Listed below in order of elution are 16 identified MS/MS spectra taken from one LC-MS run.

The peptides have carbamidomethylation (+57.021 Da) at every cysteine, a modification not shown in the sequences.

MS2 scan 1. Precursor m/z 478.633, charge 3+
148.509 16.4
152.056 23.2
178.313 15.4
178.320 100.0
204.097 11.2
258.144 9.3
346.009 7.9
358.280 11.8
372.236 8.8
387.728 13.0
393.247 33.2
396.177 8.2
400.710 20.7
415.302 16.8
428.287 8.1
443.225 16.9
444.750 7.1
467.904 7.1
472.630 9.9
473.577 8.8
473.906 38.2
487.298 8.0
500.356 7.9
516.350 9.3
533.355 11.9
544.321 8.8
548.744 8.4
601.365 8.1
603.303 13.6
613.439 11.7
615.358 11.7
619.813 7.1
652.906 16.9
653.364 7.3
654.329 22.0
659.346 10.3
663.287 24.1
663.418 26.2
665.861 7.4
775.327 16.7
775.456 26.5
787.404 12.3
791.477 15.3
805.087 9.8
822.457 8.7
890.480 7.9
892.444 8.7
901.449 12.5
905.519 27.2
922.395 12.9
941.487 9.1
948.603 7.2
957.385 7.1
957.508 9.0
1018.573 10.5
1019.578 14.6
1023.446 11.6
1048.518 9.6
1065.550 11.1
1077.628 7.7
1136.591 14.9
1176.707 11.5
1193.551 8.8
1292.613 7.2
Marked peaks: 487.298 z4, 822.457 z7 +HTP, 358.280 c3 +KLV, 500.356 c5 +AA, 613.439 c6 +L, 948.603 c9 +HTP, 1077.628 c10 +E, 1176.707 c11 +V, 652.906 c12++ +K, 472.630 precursor-H2O+++
Assignment: KLVAALHTPEVKK
Confidence in the match: 0.90
Modified residues: none | Measured neutral mass: 1432.877 Da

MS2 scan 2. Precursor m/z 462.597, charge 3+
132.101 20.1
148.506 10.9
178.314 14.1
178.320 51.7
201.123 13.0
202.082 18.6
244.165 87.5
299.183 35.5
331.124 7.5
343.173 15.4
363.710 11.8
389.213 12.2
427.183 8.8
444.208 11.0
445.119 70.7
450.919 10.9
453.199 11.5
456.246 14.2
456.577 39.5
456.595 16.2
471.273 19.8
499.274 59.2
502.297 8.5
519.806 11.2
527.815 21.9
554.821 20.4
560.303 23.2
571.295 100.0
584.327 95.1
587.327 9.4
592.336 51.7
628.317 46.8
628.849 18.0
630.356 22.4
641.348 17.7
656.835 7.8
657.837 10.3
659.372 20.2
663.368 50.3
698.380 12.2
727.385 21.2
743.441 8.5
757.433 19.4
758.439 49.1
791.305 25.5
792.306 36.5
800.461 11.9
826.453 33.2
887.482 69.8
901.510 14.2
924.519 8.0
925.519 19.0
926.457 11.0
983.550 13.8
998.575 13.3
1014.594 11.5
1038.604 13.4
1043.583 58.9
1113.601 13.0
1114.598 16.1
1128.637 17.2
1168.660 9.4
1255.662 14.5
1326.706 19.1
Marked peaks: 389.213 y3 +NQK, 502.297 y4 +L, 901.510 y8, 1014.594 y9 +L, 587.327 z5, 757.433 z7 +LG, 998.575 z9 +LQ, 1113.601 z10 +D, 363.710 b6++, 630.356 c5, 743.441 c6 +L, 800.461 c7 +G, 1128.637 c10 +TLN, 628.849 c11++ +Q, 758.439 z7+H, 456.595 precursor-H2O+++, 1114.598 z10 13C
Assignment: QKDLQLGTLNQK
Confidence in the match: 0.90
Modified residues: none | Measured neutral mass: 1384.769 Da

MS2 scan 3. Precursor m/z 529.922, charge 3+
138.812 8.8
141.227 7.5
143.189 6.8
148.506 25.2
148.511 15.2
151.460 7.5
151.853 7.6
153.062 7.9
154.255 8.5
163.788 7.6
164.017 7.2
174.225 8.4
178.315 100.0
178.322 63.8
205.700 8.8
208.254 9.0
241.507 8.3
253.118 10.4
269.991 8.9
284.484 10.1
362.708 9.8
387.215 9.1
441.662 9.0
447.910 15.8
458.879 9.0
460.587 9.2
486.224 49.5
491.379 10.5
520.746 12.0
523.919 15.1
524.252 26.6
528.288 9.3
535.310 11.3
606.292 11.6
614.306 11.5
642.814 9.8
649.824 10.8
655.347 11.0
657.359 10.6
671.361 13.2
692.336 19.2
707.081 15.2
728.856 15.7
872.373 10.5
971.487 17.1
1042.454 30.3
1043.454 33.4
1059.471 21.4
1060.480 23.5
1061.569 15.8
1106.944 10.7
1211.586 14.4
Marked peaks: 614.306 y11++, 649.824 y12++ +A, 728.856 y14++ +GT, 535.310 z5, 1211.586 z11, 606.292 z11++, 692.336 z13++ +TA, 872.373 b9-H2O, 523.919 precursor-H2O+++, 524.252 precursor-H2O+++ 13C
Assignment: MGTAEIESAM[Oxidation]VAHPK
Confidence in the match: 0.90
Modified residues: oxidation on M10 | Measured neutral mass: 1586.744 Da

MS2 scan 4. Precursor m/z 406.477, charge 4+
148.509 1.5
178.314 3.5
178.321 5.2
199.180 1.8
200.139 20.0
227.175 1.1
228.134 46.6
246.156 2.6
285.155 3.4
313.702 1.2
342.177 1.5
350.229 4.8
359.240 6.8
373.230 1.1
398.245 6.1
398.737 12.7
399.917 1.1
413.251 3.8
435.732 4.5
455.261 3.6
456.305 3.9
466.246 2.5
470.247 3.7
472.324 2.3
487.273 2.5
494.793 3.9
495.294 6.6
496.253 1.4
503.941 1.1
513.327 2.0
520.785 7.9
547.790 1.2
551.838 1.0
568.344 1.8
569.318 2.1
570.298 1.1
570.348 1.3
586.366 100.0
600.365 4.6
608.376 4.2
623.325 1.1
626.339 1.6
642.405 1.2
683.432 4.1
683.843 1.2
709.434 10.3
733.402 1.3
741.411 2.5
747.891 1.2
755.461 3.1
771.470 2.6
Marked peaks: 435.732 y7++, 520.785 y9++ +GI, 569.318 z10++, 626.339 z11++ +N, 470.247 b4, 373.230 c3 +RAQ, 487.273 c4 +N, 733.402 c13++, 623.325 b6-NH3
Assignment: RAQNLGIPHLYQGR
Confidence in the match: 0.90
Modified residues: none | Measured neutral mass: 1621.879 Da
Apparently also in the isolation window: NLGGLIAR, 2+, precursor 407.25. Ions: 228.134 b2, 246.156 y2, 285.155 b3, 342.177 b4, 359.240 y3, 455.261 b5, 472.324 y4, 568.344 b6, 586.366 y6

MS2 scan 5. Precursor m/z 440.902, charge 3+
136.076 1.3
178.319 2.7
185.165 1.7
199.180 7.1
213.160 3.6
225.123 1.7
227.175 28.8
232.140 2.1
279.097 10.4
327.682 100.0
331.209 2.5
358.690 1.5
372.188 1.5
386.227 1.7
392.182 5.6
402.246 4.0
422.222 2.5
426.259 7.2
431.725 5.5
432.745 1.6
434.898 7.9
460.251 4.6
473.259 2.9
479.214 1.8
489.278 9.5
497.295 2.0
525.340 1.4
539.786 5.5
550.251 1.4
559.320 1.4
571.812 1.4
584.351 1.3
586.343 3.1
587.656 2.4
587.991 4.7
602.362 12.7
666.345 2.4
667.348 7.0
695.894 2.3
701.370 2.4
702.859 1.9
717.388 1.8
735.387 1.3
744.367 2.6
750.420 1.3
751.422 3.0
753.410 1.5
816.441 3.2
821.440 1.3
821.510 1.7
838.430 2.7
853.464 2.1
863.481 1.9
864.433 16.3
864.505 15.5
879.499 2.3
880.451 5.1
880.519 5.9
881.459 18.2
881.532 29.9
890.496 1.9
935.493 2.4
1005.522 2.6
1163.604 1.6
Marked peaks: 460.251 y4, 559.320 y5 +V, 539.786 y10++, 890.496 z8, 1005.522 z9 +D, 935.493 c9, 1163.604 c11 +EV, 225.123 b2-H2O, 744.367 b7-H2O, 422.222 b8-H2O++, 434.898 precursor-H2O+++
Assignment: ELGDHPLVGEVR
Confidence in the match: 0.90
Modified residues: none | Measured neutral mass: 1319.684 Da
Apparently also in the isolation window: YDLSAVGR, 2+, precursor 440.73. Ions: 232.140 y2, 279.097 b2, 331.209 y3, 392.182 b3, 402.246 y4, 479.214 b4, 489.278 y5, 550.251 b5, 602.362 y6, 717.388 y7

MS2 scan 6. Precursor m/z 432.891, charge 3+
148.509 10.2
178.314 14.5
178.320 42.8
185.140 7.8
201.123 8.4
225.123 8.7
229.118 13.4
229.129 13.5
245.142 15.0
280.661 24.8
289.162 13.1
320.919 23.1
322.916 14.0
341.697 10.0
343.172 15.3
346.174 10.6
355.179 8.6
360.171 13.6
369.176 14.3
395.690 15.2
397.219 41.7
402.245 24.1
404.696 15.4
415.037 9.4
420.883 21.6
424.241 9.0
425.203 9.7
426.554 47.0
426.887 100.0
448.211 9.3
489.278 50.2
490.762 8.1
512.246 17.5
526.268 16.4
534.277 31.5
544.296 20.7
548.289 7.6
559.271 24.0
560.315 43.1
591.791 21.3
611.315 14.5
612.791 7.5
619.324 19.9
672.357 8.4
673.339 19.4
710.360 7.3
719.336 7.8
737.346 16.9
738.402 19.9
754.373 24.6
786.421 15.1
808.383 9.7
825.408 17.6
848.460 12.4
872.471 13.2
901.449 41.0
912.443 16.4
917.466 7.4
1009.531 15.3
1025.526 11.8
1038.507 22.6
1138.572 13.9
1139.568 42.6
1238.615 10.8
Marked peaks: 289.162 y2 +NR, 402.245 y3 +L, 489.278 y4 +S, 245.142 y4++, 560.315 y5 +A, 280.661 y5++, 917.466 y8 +DIE, 544.296 z5, 673.339 z6 +E, 786.421 z7 +I, 901.449 z8 +D, 1038.507 z9 +H, 737.346 b6, 369.176 b6++, 808.383 b7 +A, 404.696 b7++, 448.211 b8++ +S, 397.219 c3 +ELH, 512.246 c4 +D, 754.373 c6 +IE, 825.408 c7 +A, 912.443 c8 +S, 1025.526 c9 +L, 1139.568 c10 +N, 225.123 b2-H2O, 719.336 b6-H2O, 360.171 b6-H2O++, 395.690 b7-H2O++, 426.887 precursor-H2O+++, 201.123 internal SL, 229.118 internal DI
Assignment: ELHDIEASLNR
Confidence in the match: 0.99
Modified residues: none | Measured neutral mass: 1295.651 Da

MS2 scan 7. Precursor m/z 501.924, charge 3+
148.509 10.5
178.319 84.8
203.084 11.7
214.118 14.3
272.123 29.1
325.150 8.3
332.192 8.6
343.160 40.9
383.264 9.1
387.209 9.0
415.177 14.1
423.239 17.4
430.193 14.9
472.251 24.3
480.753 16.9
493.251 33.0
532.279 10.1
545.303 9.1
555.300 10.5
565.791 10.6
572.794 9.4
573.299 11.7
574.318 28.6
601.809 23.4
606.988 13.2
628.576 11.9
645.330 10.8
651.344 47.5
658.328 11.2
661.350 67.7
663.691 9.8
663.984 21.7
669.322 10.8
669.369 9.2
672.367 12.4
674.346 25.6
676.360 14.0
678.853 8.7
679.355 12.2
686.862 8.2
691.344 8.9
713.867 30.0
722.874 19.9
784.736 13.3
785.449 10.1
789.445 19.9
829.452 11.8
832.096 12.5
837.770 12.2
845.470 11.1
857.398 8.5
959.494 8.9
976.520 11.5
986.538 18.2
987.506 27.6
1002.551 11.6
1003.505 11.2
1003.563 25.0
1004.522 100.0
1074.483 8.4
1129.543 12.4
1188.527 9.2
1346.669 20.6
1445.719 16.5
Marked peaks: 573.299 y10++, 601.809 y11++ +G, 651.344 y12++ +V, 686.862 y13++ +A, 678.853 z13++, 203.084 b2 +MA, 691.344 c7, 1346.669 c13, 679.355 z13++ 13C
Assignment: MAVGSEVDAAELRR
Confidence in the match: 0.90
Modified residues: none | Measured neutral mass: 1502.750 Da
Apparently also in the isolation window: ADNGDAWVEVNGQK, 3+, precursor 501.57. Ions: 332.192 y3, 545.303 y5, 674.346 y6, 959.494 y8

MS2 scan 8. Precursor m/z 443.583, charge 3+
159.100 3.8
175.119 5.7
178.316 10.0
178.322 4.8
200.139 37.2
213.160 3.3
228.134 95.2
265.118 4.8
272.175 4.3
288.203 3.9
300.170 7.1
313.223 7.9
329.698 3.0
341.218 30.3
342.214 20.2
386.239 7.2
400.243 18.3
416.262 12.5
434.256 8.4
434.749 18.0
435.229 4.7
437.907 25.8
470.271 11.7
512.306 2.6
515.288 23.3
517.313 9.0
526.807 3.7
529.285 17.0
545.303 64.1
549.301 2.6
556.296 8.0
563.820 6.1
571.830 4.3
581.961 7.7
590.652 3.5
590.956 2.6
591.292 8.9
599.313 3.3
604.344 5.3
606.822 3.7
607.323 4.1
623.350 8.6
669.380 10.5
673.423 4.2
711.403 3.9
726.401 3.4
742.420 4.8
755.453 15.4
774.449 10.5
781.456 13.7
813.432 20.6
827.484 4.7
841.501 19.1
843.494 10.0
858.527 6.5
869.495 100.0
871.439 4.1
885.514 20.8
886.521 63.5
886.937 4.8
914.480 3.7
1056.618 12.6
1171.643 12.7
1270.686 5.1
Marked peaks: 175.119 y1 +R, 742.420 y7, 515.288 y10++ +VTS, 571.830 y11++ +I, 159.100 z1 +R, 556.296 z5, 669.380 z6 +L, 726.401 z7 +G, 813.432 z8 +S, 914.480 z9 +T, 563.820 z11++ +IV, 300.170 b2 +WI, 885.514 b8, 416.262 c3 +WIV, 517.313 c4 +T, 604.344 c5 +S, 774.449 c7 +GL, 1056.618 c10 +KPG, 1171.643 c11 +D, 434.256 b8-H2O++, 434.749 b8-NH3++, 272.175 a2, 437.907 precursor-NH3+++, 386.239 internal SGLK
Assignment: WIVTSGLKPGDR
Confidence in the match: 0.99
Modified residues: none | Measured neutral mass: 1327.727 Da

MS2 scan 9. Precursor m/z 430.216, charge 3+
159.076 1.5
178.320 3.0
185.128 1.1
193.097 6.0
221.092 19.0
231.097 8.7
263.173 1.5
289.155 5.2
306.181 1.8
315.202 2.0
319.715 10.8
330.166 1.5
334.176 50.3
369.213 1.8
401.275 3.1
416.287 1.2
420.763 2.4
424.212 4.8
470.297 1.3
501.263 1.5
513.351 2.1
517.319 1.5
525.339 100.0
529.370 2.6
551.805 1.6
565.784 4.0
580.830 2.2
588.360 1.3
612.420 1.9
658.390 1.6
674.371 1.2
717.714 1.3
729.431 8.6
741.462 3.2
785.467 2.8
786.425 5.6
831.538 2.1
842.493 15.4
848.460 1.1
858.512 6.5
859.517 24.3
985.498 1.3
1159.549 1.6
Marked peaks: 501.263 y8++, 565.784 y9++ +E, 985.498 z8, 159.076 b2 +GT, 1159.549 c10, 424.212 precursor-H2O+++
Assignment: GTEFPWHVTSK
Confidence in the match: 0.90
Modified residues: none | Measured neutral mass: 1287.626 Da

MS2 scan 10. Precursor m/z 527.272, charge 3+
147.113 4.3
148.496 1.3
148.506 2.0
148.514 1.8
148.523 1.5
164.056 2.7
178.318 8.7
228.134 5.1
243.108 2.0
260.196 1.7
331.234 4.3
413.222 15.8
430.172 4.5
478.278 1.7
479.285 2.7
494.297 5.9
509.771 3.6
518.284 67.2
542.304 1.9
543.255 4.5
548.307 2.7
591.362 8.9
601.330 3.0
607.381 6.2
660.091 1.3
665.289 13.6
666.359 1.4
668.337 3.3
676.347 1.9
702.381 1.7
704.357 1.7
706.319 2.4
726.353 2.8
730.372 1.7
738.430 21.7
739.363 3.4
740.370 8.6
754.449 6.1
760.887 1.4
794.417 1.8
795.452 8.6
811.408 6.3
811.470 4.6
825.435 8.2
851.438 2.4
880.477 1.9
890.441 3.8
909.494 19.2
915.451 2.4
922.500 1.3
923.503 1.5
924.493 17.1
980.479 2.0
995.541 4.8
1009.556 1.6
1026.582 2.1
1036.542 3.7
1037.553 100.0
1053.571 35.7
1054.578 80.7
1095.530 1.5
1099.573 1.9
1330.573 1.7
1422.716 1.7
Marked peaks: 676.347 y11++, 666.359 z5, 794.417 z6 +Q, 851.438 z7 +G, 980.479 z8 +E, 668.337 z11++ +QLN, 601.330 c5, 730.372 c6 +E, 915.451 c8 +GQ, 1099.573 c10 +LA, 1422.716 c12 +HW, 1095.530 z9+H
Assignment: LDQLNEGQLAHWR
Confidence in the match: 0.90
Modified residues: none | Measured neutral mass: 1578.794 Da
Apparently also in the isolation window: QNGFLYAIK, 2+, precursor 527.29. Ions: 147.113 y1, 243.108 b2, 260.196 y2, 331.234 y3, 494.297 y4, 607.381 y5, 754.449 y6, 811.470 y7

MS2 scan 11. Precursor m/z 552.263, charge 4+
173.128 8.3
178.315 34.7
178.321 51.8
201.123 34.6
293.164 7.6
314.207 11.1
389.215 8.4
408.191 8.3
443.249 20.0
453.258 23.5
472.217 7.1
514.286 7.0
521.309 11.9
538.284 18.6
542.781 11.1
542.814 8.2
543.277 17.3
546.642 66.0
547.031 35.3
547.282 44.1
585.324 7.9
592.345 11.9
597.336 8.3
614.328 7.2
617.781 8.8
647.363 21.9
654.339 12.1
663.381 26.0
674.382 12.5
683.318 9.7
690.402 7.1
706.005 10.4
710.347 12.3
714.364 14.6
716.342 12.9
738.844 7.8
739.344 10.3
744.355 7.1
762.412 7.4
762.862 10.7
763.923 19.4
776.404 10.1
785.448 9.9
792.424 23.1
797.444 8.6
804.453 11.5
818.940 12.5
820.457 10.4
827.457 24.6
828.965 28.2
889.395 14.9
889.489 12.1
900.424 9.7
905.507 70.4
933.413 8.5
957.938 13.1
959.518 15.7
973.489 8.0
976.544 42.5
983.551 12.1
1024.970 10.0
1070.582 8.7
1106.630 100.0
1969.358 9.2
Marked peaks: 973.489 z8, 762.862 z13++, 900.424 z15++ +FQ, 957.938 z16++ +D, 293.164 c2 +M[Oxidation]K, 408.191 c3 +D, 683.318 c5 +FQ, 617.781 c10++, 738.844 c12++ +LE, 889.395 c14++ +DW, 1024.970 c17++ +SAL, 739.344 c12++ 13C
Assignment: M[Oxidation]KDFQDIDAHLEDWSALR
Confidence in the match: 0.90
Modified residues: oxidation on M1 | Measured neutral mass: 2205.023 Da

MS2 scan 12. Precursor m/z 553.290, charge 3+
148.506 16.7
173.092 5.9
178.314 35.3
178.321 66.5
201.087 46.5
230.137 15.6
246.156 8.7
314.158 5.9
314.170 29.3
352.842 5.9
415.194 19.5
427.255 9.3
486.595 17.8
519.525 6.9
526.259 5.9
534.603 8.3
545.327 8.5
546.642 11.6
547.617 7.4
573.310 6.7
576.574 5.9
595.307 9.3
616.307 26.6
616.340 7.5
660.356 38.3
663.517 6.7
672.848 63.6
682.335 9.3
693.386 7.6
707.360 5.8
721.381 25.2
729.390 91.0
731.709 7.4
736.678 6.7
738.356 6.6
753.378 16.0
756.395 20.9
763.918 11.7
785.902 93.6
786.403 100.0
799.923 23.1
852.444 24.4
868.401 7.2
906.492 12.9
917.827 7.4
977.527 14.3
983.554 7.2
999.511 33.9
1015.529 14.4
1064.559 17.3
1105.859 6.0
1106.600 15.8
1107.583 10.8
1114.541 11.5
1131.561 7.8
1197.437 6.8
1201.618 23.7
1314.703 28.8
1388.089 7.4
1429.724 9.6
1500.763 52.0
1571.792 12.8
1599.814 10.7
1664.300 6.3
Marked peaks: 246.156 y2 +AR, 1015.529 y9, 616.307 y11++ +TD, 672.848 y12++ +I, 729.390 y13++ +I, 486.595 y13+++, 230.137 z2 +AR, 595.307 z5 +HLD, 682.335 z6 +S, 753.378 z7 +A, 852.444 z8 +V, 999.511 z9 +F, 1114.541 z10 +D, 721.381 z13++ +IIT, 785.902 z14++ +E, 201.087 b2 +AE, 314.170 b3 +I, 427.255 b4 +I, 545.327 c5, 660.356 c6 +D, 906.492 c8 +FV, 977.527 c9 +A, 1064.559 c10 +S, 1201.618 c11 +H, 1314.703 c12 +L, 1429.724 c13 +D, 1500.763 c14 +A, 173.092 a2, 547.617 precursor-NH3+++, 786.403 z14++ 13C
Assignment: AEIITDFVASHLDAR
Confidence in the match: 0.99
Modified residues: none | Measured neutral mass: 1656.848 Da

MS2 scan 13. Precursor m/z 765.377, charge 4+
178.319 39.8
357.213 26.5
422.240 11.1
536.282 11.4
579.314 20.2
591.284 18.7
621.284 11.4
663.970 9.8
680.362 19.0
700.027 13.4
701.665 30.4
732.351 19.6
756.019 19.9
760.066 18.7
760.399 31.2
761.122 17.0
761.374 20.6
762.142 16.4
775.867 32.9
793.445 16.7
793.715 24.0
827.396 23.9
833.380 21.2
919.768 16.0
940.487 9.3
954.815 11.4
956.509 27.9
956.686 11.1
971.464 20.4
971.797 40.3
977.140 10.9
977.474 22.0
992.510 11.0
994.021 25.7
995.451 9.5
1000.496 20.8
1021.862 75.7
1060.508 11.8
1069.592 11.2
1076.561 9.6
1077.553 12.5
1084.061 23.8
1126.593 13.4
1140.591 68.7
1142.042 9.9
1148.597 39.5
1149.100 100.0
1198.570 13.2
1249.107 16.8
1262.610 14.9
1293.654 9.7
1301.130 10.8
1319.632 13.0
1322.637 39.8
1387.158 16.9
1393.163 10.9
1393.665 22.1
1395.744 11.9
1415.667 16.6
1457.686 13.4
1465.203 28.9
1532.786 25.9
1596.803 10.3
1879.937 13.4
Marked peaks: 579.314 y5, 680.362 y6 +T, 793.445 y7 +I, 956.509 y8 +Y, 1069.592 y9 +L, 977.474 y26+++, 940.487 z8, 1596.803 z14, 1262.610 z23++, 1319.632 z24++ +N, 1393.163 z25++ +F, 1457.686 z26++ +E, 621.284 b17+++, 995.451 b18++ +Q, 663.970 b18+++, 701.665 b19+++ +L, 756.019 b20+++ +Y, 793.715 b21+++ +I, 827.396 b22+++ +T, 971.464 b26+++, 422.240 c3 +KEF, 536.282 c4 +N, 591.284 c10++, 732.351 c13++ +GPQ, 775.867 c14++ +S, 833.380 c15++ +D, 1060.508 c19++, 1142.042 c20++ +Y, 1198.570 c21++ +I, 1249.107 c22++ +T, 1322.637 c23++ +F, 1387.158 c24++ +E, 1415.667 c25++ +G, 1465.203 c26++ +V, 977.140 c26+++, 1395.744 z12+H, 1879.937 z17+H, 761.122 precursor-NH3++++, 761.374 precursor-NH3++++ 13C, 971.797 b26+++ 13C, 1393.665 z25++ 13C
Assignment: KEFNKDGMDVGPQSDNVQLYITFEGVK
Confidence in the match: 0.99
Modified residues: none | Measured neutral mass: 3057.479 Da

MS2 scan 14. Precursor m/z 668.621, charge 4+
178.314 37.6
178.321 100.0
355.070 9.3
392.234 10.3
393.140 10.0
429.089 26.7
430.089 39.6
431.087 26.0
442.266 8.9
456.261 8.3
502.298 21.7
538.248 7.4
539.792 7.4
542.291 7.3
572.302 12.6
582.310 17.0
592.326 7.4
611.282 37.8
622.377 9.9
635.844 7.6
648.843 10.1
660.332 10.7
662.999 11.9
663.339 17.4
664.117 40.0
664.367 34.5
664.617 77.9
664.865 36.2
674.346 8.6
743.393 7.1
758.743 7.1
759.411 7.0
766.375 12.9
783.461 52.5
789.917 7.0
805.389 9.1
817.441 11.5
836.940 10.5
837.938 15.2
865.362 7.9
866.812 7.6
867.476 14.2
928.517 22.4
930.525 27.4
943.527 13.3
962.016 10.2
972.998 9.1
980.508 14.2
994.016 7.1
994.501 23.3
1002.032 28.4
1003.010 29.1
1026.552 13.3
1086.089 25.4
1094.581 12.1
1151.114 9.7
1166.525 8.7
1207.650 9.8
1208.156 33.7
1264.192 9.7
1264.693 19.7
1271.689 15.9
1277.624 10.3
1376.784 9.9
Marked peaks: 758.743 y20+++, 622.377 z5, 539.792 z9++, 648.843 z11++ +AF, 928.517 z16++, 1086.089 z19++ +SVE, 1264.192 z23++, 572.302 b6, 502.298 c5, 817.441 c8 +SVE, 930.525 c9 +L, 1376.784 c13, 962.016 c18++, 1151.114 c21++ +QHL, 1207.650 c22++ +L, 1271.689 c23++ +Q, 980.508 z8+H, 664.117 precursor-H2O++++, 664.367 precursor-NH3++++, 664.617 precursor-NH3++++ 13C, 664.865 precursor-NH3++++ 13C2, 1264.693 z23++ 13C
Assignment: QLGVSSVELLPVHAFVNDQHLLQK
Confidence in the match: 0.99
Modified residues: none | Measured neutral mass: 2670.455 Da

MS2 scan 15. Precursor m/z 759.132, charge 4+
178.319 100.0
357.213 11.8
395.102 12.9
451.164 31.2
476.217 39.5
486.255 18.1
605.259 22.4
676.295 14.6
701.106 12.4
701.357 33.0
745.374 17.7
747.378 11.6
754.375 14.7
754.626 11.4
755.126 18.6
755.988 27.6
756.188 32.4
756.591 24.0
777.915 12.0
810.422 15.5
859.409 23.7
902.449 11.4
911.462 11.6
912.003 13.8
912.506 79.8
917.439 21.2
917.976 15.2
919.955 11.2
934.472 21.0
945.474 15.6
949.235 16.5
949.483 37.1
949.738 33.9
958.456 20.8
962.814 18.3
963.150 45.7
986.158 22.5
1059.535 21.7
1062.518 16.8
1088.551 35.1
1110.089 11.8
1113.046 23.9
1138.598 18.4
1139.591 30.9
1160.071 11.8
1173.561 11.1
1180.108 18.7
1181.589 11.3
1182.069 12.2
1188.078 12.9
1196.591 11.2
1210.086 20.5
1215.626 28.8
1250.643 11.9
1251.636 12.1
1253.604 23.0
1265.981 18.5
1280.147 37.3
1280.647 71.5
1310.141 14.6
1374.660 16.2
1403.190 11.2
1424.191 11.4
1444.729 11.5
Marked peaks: 777.915 y16++, 934.472 y29+++, 701.106 y29++++, 810.422 z8, 911.462 z9 +T, 1196.591 z12 +LGD, 1059.535 z22++, 1180.108 z25++ +LAG, 1215.626 z26++ +A, 1280.147 z27++ +E, 962.814 z30+++ +TPE, 476.217 c4, 605.259 c5 +E, 676.295 c6 +A, 917.439 c9 +LAG, 919.955 c19++, 1062.518 c22++ +LGD, 1113.046 c23++ +T, 1210.086 c25++ +HG, 1310.141 c27++ +SL, 1374.660 c28++ +E, 1424.191 c29++ +V, 1251.636 y13-H2O, 859.409 c8-H, 754.626 precursor-H2O++++, 357.213 internal ATAL, 701.357 y29++++ 13C, 963.150 z30+++ 13C, 1280.647 z27++ 13C
Assignment: MTPEEALAGATQHAATALGLGDTHGSLEVGK
Confidence in the match: 0.99
Modified residues: none | Measured neutral mass: 3032.499 Da

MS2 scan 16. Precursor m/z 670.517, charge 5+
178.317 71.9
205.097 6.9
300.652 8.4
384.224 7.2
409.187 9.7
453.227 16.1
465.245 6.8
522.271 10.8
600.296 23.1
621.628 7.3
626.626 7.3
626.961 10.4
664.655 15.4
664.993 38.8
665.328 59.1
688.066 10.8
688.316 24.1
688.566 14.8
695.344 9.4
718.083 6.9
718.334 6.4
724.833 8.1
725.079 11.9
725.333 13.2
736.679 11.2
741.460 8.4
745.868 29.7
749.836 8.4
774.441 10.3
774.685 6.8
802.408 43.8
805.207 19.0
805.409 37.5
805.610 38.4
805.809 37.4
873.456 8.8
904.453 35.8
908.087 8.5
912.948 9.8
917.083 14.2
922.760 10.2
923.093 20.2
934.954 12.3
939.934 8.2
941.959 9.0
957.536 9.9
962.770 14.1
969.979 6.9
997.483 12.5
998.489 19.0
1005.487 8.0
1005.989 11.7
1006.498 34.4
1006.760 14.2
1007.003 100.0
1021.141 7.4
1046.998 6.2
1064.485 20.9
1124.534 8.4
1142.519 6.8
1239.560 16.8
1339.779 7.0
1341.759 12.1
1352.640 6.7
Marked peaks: 453.227 y3 +FMR, 600.296 y4 +F, 300.652 y4++, 774.685 y19+++, 1142.519 z9, 917.083 b25+++, 465.245 c4, 873.456 c8, 934.954 c17++, 1046.998 c19++ +HS, 736.679 c20+++ +D, 922.760 c25+++, 1064.485 c28+++ +FFM, 923.093 c25+++ 13C
Assignment: VSNFLASHNGWITEASHHSDDLSGWFFMR
Confidence in the match: 0.90
Modified residues: none | Measured neutral mass: 3347.549 Da

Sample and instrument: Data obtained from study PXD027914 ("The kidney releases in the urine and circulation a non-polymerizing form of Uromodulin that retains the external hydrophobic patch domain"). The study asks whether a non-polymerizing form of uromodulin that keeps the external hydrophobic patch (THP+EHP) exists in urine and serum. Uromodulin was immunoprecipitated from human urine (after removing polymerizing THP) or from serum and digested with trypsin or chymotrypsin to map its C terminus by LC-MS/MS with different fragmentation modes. The sample: organism: Homo sapiens; method: Orbitrap Fusion Lumos, trypsin digest, EThcD. Protease for the digest: trypsin. The data were collected using EThcD fragmentation.